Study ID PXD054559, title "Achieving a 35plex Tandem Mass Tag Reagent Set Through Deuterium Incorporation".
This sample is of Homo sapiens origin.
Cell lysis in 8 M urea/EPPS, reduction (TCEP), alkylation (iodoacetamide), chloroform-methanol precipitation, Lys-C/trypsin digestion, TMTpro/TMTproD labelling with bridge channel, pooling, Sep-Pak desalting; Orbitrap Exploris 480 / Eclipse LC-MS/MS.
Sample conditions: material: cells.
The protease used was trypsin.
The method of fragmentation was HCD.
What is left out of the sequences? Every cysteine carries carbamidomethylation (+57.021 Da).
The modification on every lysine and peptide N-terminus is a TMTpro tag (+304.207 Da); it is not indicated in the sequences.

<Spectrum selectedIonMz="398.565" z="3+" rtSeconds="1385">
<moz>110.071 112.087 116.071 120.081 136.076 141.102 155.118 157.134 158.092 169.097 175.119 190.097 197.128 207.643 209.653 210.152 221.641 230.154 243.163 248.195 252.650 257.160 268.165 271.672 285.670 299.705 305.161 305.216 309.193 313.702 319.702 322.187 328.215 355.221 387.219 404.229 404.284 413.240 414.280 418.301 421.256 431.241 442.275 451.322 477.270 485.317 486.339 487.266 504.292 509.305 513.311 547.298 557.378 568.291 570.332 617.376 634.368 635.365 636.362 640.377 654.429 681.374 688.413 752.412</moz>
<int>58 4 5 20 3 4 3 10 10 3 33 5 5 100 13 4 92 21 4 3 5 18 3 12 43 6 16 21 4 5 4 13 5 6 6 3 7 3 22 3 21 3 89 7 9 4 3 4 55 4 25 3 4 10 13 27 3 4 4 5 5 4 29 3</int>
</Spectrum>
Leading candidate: HALM[Oxidation]VFR (almost certain, 99%)
Elemental formula: C48[13C]7H89N13[15N]2O12S; Calculated mass: 1192.6711 Da; Intensity explained: 62%; Bond coverage: 6 of 6; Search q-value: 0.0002; Organism: Homo sapiens; Residues whose order the peaks leave open: none
Annotated peaks: y1+ = 175.119; y2+ = 322.187; y3+ = 421.256; y4+ = 568.291; y5+ = 681.374; y6+ = 752.412; b1+ = 442.275; b1++ = 221.641; b2+ = 513.311; b2++ = 257.160; b3++ = 313.702; b4++ = 387.219; y1-NH3+ = 158.092; y2-NH3+ = 305.161; y3-NH3+ = 404.229; y4-CH4SO+ = 504.292; y5-CH4SO+ = 617.376; y6-CH4SO+ = 688.413; a1+ = 414.280; a2+ = 485.317; imm(H) = 110.071; imm(R-NH3) = 112.087; imm(F) = 120.081; cleaved tag = 305.216